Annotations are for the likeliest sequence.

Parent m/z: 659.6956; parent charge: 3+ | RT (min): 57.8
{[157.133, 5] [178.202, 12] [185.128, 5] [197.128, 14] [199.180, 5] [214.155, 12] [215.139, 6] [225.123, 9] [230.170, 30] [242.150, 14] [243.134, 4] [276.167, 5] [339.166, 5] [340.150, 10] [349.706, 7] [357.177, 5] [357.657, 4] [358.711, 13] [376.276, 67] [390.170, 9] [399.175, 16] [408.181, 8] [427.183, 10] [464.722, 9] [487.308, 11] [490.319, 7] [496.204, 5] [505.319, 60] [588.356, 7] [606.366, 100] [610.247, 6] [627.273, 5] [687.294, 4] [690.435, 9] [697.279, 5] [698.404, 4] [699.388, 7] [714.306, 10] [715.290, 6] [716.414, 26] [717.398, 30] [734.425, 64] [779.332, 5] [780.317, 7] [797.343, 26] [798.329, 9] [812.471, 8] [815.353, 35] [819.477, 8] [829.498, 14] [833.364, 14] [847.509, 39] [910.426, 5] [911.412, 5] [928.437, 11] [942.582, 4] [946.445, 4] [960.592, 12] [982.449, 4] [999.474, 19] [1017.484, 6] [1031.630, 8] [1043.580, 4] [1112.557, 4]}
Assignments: y3 at 606.366; y1 at 376.276; y4 at 734.425; y2 at 505.319; y5 at 847.509; b8-H2O at 815.353; whole tag at 230.170; y4-NH3 at 717.398; y4-H2O at 716.414; b10-H2O at 999.474; internal TI-H2O at 197.128; b8 at 833.364; b2 at 242.150; y5-H2O at 829.498; y4-H2O 2+ at 358.711; a2 at 214.155; y6 at 960.592; y2-H2O at 487.308; b9-H2O at 928.437; b4-NH3 at 427.183; b7-H2O at 714.306; b3-NH3 at 340.150; b2-NH3 at 225.123; y7 at 1031.630; y3-H2O at 588.356; internal TI at 215.139; b10 at 1017.484; b7-NH3 at 715.290; b3-H2O at 339.166; internal IA-CO at 157.133; b6-H2O at 627.273; internal IA at 185.128; b3 at 357.177; y6-H2O at 942.582; b9 at 946.445; b11-H2O at 1112.557
Possible sequences:
* QLDSSNSTIAILQTEK(+229.16) (99%)
Calculated mass: 1976.0629 Da
Precursor error: +1.1 ppm
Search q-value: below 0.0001
Stretches of unproven order: Q1-L2, S4-T8

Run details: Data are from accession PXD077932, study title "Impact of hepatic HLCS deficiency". The sample was sourced from Mus musculus. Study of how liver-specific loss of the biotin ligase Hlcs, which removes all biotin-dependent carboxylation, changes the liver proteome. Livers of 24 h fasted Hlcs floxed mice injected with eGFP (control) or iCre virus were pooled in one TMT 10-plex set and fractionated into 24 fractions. Sample conditions: run type: fraction series; material: liver; genotype: Hlcs floxed; time: 24 h fasted; tmt mix: eGFP-injected control and iCre-injected Hlcs liver knockout; fraction: 16. Proteins were digested with trypsin. These are HCD spectra acquired on Orbitrap Fusion Lumos.